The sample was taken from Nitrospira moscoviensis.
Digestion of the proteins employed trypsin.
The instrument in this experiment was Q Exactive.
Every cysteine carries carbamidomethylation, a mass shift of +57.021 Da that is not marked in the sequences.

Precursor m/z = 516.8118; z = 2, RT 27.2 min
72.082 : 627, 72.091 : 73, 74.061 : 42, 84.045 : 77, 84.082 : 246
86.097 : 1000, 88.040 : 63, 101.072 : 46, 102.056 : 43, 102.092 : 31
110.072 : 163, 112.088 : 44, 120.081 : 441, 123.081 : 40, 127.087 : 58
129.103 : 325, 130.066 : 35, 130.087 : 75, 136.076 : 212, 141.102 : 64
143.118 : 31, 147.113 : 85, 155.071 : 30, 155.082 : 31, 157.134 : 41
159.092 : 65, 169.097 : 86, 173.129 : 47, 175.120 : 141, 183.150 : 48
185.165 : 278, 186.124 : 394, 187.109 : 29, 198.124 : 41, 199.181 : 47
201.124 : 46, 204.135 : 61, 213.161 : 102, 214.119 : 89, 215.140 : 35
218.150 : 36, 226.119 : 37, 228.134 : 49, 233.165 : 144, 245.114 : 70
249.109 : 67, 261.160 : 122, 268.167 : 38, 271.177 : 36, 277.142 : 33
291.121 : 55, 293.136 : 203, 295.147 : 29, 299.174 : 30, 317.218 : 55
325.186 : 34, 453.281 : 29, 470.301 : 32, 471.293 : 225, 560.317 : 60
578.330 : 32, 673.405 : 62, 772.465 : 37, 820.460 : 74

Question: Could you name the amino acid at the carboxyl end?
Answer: That is lysine (K).

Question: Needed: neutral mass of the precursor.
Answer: From (m/z − 1.00728) × 2 we get 1031.609 Da.

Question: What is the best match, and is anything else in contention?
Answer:
1) VLLENFGIK (confidence 0.90)

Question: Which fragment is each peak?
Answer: y(1) at 147.113 | y(3) at 317.218 | y(5) at 578.330 | y(7) at 820.460 | b(2) at 213.161 | y(1)-18 at 129.103 | y(1)-17 at 130.087 | a(2) at 185.165 | V immonium at 72.082 | E-18 immonium at 84.045 | K-17 immonium at 84.082 | L/I immonium at 86.097 | E immonium at 102.056 | F immonium at 120.081